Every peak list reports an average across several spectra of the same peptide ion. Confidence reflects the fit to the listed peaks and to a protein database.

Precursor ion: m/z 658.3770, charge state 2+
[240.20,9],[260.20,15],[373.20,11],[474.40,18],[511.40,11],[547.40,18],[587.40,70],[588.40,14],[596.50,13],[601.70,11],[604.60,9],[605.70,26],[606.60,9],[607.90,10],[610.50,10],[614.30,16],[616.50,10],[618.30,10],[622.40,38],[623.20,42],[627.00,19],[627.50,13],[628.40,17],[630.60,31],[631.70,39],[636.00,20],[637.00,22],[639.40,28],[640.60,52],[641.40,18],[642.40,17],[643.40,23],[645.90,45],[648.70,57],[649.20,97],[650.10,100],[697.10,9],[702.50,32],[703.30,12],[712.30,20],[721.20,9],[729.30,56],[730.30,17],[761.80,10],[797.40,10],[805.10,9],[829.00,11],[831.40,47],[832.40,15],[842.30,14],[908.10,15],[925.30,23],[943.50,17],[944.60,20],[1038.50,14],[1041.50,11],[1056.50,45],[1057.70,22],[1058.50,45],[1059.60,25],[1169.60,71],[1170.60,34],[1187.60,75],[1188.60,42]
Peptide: KENLEDLTLLK
Reliability: 99%
PTMs: none
Molecular formula: C58H102N14O20
Calculated monoisotopic mass: 1314.7395 Da
Share of listed intensity explained: 51%
From protein: U3 small nucleolar RNA-associated protein 22 (utp22, O94676)
Protein positions: 48-58
Organism: Schizosaccharomyces pombe
Order not shown by the fragments: none
Peak annotations: 649.20 is parent-H2O 2+, 1187.60 is y10, 1169.60 is b10, 587.40 is y5, 729.30 is b6, 831.40 is y7, 1056.50 is b9, 1058.50 is y9, 1188.60 is y10 iso1, 1170.60 is b10 iso1, 702.50 is y6, 1059.60 is y9 iso1, 1057.70 is b9 iso1, 944.60 is y8, 712.30 is b6-NH3, 474.40 is y4, 943.50 is b8, 730.30 is b6 iso1, 614.30 is b5, 832.40 is y7 iso1, 260.20 is y2, 1038.50 is b9-H2O, 588.40 is y5 iso1, 842.30 is b7, 1041.50 is y9-NH3, 373.20 is y3

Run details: The sample derives from Schizosaccharomyces pombe. Ion dissociation was performed by CID. Fragment tolerance: 0.5 m/z.